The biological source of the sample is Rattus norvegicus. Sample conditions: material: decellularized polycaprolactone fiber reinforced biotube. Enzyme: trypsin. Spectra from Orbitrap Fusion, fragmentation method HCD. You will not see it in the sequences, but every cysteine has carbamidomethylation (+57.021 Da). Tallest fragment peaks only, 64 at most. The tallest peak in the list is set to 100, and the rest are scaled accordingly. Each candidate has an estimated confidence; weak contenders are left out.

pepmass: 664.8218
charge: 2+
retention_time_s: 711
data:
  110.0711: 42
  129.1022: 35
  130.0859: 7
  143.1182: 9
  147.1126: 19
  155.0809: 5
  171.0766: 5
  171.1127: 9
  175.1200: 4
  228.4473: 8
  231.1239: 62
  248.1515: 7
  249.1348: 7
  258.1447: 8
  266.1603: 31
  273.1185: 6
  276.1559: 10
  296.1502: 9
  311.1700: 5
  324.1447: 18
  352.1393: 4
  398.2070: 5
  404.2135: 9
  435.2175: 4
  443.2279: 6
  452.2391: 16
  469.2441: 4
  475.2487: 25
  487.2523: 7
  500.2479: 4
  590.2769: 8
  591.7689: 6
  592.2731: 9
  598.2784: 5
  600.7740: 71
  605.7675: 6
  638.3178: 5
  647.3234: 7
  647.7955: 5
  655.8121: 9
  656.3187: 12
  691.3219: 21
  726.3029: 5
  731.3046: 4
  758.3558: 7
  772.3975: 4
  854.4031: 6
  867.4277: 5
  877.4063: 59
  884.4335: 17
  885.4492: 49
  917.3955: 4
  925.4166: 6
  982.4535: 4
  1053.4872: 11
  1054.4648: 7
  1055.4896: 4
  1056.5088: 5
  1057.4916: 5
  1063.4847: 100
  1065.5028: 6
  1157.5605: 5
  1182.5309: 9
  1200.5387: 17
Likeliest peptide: KHWWTDAGAEK
Confidence: secure
Theoretical neutral mass: 1327.6309 Da
Explained intensity: 65%
Organism: Rattus norvegicus
Peak assignments: 1063.4847: y_9+ | 600.7740: y_10++ | 877.4063: y_8+ | 110.0711: immonium H | 129.1022: y_1-H2O+ | 266.1603: b_2+ | 475.2487: y_5+ | 691.3219: y_7+ | 147.1126: y_1+ | 324.1447: HW internal | 1200.5387: y_10+ | 452.2391: b_3+ | 656.3187: prec-H2O++ M+1 | 1053.4872: b_9+ | 276.1559: y_2+ | 655.8121: prec-H2O++ | 1182.5309: b_10+ | 404.2135: y_4+ | 296.1502: HW-CO internal | 590.2769: y_6+ | 258.1447: y_2-H2O+ | 248.1515: b_2-H2O+ | 130.0859: y_1-NH3+ | 249.1348: b_2-NH3+ | 591.7689: b_10++ | 638.3178: b_4+ | 435.2175: b_3-NH3+ | 982.4535: b_8+